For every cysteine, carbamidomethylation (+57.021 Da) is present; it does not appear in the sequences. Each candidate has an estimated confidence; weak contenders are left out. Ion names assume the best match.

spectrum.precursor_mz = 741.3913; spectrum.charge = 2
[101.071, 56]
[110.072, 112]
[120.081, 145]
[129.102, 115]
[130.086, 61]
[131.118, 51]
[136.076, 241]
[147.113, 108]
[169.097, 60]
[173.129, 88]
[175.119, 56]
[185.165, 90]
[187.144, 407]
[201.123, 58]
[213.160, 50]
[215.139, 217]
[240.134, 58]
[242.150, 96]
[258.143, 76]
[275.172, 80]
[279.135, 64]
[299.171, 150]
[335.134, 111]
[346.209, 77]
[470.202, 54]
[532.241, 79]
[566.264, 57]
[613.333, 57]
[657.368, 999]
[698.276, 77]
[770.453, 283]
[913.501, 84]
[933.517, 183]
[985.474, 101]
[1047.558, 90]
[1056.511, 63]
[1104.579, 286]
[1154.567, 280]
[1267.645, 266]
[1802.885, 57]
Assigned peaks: 175.119 (y1 +R), 657.368 (y7), 770.453 (y8 +L), 933.517 (y9 +Y), 1047.558 (y10 +N), 1104.579 (y11 +G), 1267.645 (y12 +Y), 215.139 (b2 +TL), 532.241 (b5-NH3), 187.144 (a2), 169.097 (internal PA), 173.129 (internal SI-CO), 201.123 (internal SI), 240.134 (internal GSI-H2O), 258.143 (internal GSI), 335.134 (internal YGN), 136.076 (imm. Y)
Proposed peptide: TLYGNYLPAGGSIR (0.99)
Formula: C67H104N18O20 | Precursor mass error: +0.4 ppm | Share of listed intensity explained: 63% | Backbone bonds with an ion: 7 of 13 | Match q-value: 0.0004 | Stretches of unproven order: T1-L2, P8-I13

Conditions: Digestion enzyme: trypsin. Fragment m/z values are singly charged equivalents where a charge could be assigned, and as recorded otherwise.